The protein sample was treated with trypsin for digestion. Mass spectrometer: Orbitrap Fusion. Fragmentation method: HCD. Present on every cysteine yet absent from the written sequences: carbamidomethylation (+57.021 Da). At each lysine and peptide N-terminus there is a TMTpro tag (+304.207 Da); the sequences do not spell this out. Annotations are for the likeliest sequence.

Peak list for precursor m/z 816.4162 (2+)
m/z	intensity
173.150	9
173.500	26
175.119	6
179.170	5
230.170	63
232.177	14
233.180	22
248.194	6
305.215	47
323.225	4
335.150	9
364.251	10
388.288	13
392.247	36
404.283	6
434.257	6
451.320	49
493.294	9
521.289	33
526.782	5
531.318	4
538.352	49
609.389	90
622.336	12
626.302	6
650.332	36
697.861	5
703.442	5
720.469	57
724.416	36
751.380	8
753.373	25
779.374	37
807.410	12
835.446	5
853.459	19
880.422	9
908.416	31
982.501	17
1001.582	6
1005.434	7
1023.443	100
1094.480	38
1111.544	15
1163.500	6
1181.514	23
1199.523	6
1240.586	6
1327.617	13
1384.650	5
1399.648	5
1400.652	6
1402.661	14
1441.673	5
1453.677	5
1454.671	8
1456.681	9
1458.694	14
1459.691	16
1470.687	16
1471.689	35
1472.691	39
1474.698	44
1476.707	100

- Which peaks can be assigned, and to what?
  451.32: y1
538.35: y2
609.39: y3
724.42: y4
853.46: y5
982.50: y6
1111.54: y7
1240.59: y8
392.25: b1
521.29: b2
650.33: b3
779.37: b4
908.42: b5
1023.44: b6
1094.48: b7
1181.51: b8
835.45: y5-H2O
1005.43: b6-H2O
1163.50: b8-H2O
364.25: a1
493.29: a2
622.34: a3
751.38: a4
880.42: a5
807.41: precursor-H2O^2
305.22: whole tag

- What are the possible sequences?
  SEEEEDASK (high, 99%)